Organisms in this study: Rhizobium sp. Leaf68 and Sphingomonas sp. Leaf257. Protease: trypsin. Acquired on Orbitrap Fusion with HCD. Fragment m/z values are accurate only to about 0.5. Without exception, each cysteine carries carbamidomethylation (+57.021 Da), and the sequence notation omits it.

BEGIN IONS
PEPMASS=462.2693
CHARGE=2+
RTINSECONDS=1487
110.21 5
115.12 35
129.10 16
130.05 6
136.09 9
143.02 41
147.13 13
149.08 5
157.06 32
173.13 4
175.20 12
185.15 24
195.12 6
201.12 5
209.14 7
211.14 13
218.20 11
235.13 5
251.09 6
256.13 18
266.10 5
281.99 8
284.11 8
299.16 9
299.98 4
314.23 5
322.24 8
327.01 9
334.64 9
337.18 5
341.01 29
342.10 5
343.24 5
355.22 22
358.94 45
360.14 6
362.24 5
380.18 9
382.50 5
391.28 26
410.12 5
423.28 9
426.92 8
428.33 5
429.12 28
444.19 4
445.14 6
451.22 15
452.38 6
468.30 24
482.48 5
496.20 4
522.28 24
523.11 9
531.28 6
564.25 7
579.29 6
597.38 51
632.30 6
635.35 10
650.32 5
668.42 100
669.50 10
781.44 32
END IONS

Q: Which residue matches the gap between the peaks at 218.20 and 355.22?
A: Here the gap is 137.02, a match for histidine (H) with its residue mass of 137.06.

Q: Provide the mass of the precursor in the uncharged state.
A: By the relation M = (m/z − 1.00728) × 2, M is 922.524 Da.

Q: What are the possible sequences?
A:
1. AALAELHAK, 99%

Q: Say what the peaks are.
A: {"y6": 668.42, "y5": 597.38, "b2": 143.02, "a2": 115.12, "y7": 781.44, "y7++": 391.28, "y4": 468.30, "y3": 355.22, "b3": 256.13, "y1-H2O": 129.10, "y1": 147.13, "y2": 218.20, "y6 13C": 669.50, "y6++": 334.64, "y5++ or a4": 299.16, "y8++": 426.92, "y5-H2O": 579.29, "imm H": 110.21, "y6-H2O": 650.32, "y3-H2O": 337.18, "y2-NH3": 201.12}